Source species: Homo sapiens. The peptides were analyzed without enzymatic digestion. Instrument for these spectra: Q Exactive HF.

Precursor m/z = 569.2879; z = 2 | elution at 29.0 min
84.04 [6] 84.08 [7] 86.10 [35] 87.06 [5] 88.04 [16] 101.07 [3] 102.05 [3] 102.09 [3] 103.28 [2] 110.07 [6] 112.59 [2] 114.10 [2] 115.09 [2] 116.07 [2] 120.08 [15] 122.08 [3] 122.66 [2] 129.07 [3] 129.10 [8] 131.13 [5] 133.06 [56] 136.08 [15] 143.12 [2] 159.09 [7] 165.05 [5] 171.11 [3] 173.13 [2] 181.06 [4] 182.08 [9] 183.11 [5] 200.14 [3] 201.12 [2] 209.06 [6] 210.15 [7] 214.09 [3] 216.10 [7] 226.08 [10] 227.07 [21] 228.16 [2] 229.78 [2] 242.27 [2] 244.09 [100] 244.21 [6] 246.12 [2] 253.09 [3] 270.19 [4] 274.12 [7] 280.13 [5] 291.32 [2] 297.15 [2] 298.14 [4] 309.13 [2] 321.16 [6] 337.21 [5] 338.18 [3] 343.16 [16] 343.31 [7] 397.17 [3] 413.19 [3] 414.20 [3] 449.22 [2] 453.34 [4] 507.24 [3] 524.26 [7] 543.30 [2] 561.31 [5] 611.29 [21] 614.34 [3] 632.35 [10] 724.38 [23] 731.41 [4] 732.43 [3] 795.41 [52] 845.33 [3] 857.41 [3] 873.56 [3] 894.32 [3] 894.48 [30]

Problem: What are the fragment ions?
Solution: 182.08 y1+ +Y, 338.18 y2+ +R, 524.26 y3+ +W, 611.29 y4+ +S, 724.38 y5+ +L, 795.41 y6+ +A, 894.48 y7+ +V, 244.09 b2+ +DQ, 343.16 b3+ +V, 414.20 b4+ +A, 321.16 y2-NH3+, 507.24 y3-NH3+, 226.08 b2-H2O+, 227.07 b2-NH3+, 397.17 b4-NH3+, 88.04 a1+, 216.10 a2+, 143.12 int VA-CO, 171.11 int VA, 173.13 int LS-CO, 183.11 int LS-H2O, 201.12 int LS, 246.12 int SW-CO, 274.12 int SW, 543.30 int LSWR, 84.04 Q-NH3 immonium, 86.10 L/I immonium, 101.07 Q immonium, 136.08 Y immonium, 159.09 W immonium

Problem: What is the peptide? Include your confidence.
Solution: DQVALSWRY, 99%

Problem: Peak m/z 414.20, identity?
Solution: The peak at m/z 414.20 is assigned to b4+, which represents the first 4 residues (DQVA), charge 1+.

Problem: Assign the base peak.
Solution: m/z 244.09, ion b2+, the first 2 residues (DQ), charge 1+.

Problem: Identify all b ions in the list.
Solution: b2, b3 and b4.

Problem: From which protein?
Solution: Collagen alpha-2(VI) chain (COL6A2, P12110), residues 88 to 96.